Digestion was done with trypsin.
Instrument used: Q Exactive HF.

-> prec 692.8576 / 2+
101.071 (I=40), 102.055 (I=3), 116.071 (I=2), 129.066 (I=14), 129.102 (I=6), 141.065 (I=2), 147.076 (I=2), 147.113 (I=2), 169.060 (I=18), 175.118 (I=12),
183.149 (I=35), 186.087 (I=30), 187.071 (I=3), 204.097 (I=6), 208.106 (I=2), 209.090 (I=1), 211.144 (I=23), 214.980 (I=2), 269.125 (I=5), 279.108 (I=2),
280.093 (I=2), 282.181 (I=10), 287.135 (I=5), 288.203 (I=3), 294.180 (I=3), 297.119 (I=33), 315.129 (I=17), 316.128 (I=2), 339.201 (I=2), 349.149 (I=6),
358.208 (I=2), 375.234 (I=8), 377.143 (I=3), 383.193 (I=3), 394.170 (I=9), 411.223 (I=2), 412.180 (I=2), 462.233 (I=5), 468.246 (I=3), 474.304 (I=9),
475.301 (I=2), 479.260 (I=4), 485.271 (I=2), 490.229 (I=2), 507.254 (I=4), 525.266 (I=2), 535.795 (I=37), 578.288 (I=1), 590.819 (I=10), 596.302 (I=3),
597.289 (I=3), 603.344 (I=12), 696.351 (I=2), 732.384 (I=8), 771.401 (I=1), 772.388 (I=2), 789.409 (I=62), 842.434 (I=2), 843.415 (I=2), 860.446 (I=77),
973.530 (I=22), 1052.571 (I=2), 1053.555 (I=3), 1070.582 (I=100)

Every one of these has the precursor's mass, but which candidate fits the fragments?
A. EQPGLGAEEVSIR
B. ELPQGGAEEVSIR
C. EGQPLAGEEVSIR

Best fit: C

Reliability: 99%
Marked peaks:
- 101.071: imm Q
- 102.055: a1
- 129.066: int. AG
- 169.060: b2-H2O
- 175.118: y1
- 183.149: int. PL-CO
- 186.087: int. GQ
- 187.071: b2
- 211.144: int. PL
- 282.181: int. PLA
- 287.135: a3
- 288.203: y2
- 297.119: b3-H2O
- 315.129: b3
- 339.201: int. QPL
- 358.208: y3-NH3
- 375.234: y3
- 394.170: b4-H2O
- 412.180: b4
- 468.246: int. PLAGE
- 474.304: y4
- 507.254: b5-H2O
- 525.266: b5
- 535.795: y10²⁺
- 578.288: b6-H2O
- 590.819: y11-H2O²⁺
- 596.302: b6
- 597.289: int. PLAGEE
- 603.344: y5
- 732.384: y6
- 771.401: y7-H2O
- 772.388: y7-NH3
- 789.409: y7
- 842.434: y8-H2O
- 843.415: y8-NH3
- 860.446: y8
- 973.530: y9
- 1052.571: y10-H2O
- 1053.555: y10-NH3
- 1070.582: y10